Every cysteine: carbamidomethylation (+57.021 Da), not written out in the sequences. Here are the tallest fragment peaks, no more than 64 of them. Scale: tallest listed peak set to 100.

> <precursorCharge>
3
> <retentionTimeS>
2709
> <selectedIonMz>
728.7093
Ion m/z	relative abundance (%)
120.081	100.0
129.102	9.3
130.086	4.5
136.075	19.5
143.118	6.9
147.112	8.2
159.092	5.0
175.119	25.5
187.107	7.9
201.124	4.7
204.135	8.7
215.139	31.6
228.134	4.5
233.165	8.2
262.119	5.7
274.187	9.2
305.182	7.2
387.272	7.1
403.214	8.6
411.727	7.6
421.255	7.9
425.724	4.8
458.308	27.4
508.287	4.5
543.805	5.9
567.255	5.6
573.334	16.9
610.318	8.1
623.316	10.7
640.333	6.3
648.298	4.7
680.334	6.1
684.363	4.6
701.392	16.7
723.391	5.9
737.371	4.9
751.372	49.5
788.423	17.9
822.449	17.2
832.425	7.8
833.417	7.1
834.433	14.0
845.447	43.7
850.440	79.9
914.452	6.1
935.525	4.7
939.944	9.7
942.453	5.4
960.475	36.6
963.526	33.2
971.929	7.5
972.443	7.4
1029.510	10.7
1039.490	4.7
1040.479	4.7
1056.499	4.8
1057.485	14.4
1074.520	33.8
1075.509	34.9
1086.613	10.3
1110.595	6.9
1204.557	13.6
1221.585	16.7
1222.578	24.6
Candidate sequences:
* GLLHSDQVLFNN[+0.9840]GSQDALVR	99%
PTMs: deamidation on N12
Calculated mass: 2183.0971 Da
Precursor error: +4.1 ppm
Explained intensity: 69%
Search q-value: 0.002
Source protein: Peroxidase (OLEA9_A000398, A0A8S0QYF1)
Protein positions: 257-276
Organism: Olea europaea
Identified fragments: {"120.081": "F immonium", "850.440": "b8", "751.372": "b7", "845.447": "y8", "960.475": "y9", "1074.520": "y10", "963.526": "b9", "458.308": "y4", "175.119": "y1", "1222.578": "y11 iso1", "788.423": "y7", "822.449": "a8", "573.334": "y5", "1221.585": "y11", "701.392": "y6", "1057.485": "y10-NH3", "1204.557": "y11-NH3", "623.316": "b6", "274.187": "y2", "421.255": "b4", "832.425": "b8-H2O", "387.272": "y3", "833.417": "b8-NH3", "143.118": "a2", "1110.595": "b10", "262.119": "int. FN", "425.724": "b8²⁺", "1056.499": "y10-H2O", "935.525": "a9", "684.363": "y6-NH3", "508.287": "b5", "228.134": "int. QV"}

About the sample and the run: Sample from Olea europaea subsp. europaea. The proteins had been digested by trypsin. For these measurements the instrument was Orbitrap Exploris 240.